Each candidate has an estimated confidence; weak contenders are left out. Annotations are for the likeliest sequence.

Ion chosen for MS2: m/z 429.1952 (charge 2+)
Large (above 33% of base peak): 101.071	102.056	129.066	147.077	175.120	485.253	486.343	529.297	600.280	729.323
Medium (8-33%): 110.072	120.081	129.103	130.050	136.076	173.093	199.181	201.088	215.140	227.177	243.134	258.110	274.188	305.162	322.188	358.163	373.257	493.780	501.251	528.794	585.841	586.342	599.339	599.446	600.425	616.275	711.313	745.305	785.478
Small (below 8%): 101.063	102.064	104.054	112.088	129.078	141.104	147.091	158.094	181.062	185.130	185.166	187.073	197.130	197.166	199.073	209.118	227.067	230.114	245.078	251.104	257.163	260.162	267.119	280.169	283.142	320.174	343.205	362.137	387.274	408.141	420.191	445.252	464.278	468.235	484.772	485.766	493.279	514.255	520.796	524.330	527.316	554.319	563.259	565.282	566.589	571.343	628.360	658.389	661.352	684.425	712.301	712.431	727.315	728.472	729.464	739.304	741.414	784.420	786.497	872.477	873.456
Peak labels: 101.071 = a2, 729.323 = y5, 600.280 = y4, 485.253 = y3, 129.066 = b2, 102.056 = imm. E, 175.120 = y1, 136.076 = imm. Y, 711.313 = y5-H2O, 322.188 = y2, 258.110 = b3, 120.081 = imm. F, 305.162 = y2-NH3, 173.093 = int. AE-CO, 201.088 = int. AE, 245.078 = int. ED, 158.094 = y1-NH3, 227.067 = int. ED-H2O, 712.301 = y5-NH3, 230.114 = a3, 420.191 = precursor-H2O++, 112.088 = imm. R-NH3, 408.141 = int. EDY
Match: GAEDYFR
Assignment confidence: 0.99
PTMs: none | Molecular formula: C38H52N10O13 | Mass error: +5.0 ppm | Share of listed intensity explained: 50% | Cleavages seen: 5 of 6 | Protein match: Methylmalonyl-CoA mutase (DEACI_1922, A0A8S0W337) | Protein positions: 407-413 | Observed mass: 856.376 Da | Residues the ladder does not order: G1-A2

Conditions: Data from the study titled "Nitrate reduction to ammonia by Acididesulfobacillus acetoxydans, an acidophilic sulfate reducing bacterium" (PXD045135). Sample species: Acididesulfobacillus acetoxydans. Experimental condition: strain: DSM 29876; material: cells; medium: anoxic basal medium with glycerol and yeast extract; time: mid-exponential phase; treatment: nitrate as electron acceptor (20 mM nitrate). Proteolysis: trypsin. Spectra from Orbitrap Exploris 480, fragmentation method HCD.